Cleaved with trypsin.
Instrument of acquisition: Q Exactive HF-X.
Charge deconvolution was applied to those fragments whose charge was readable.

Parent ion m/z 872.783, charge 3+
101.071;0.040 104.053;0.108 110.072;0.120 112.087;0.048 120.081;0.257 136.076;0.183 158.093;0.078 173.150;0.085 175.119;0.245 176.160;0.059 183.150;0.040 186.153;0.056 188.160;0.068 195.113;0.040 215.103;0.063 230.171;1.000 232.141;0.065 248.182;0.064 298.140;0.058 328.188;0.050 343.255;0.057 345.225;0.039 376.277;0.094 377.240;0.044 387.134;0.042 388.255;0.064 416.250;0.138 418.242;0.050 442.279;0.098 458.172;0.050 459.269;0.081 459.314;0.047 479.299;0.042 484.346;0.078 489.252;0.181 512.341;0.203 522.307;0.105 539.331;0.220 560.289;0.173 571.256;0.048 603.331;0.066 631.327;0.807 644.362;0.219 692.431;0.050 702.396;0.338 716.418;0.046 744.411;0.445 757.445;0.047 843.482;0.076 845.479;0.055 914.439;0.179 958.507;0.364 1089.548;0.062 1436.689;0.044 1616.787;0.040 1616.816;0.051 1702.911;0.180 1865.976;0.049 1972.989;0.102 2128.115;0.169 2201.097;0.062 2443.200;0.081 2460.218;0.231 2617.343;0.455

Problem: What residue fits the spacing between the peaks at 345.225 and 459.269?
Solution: The spacing of 114.044 matches asparagine (N), whose residue mass is 114.043.

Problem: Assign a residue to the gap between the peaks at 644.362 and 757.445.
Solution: Difference 113.083, in line with leucine or isoleucine (L/I) (residue mass 113.084).

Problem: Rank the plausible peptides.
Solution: {"(tmt)-WLDINEK(tmt)TEDYYENLGR": "99%"}

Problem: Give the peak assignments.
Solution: y_1 175.119, y_2 232.141, y_3 345.225, y_4 459.269, y_7 914.439, y_11 1616.816, y_14 1972.989, y_16 2201.097, b_1 416.250, b_3 644.362, b_4 757.445, b_10 1702.911, b_11 1865.976, y_1-NH3 158.093, a_1 388.255, int. NEK(tmt)T 702.396, immonium R-NH3 112.087, immonium Y 136.076, whole tag 230.171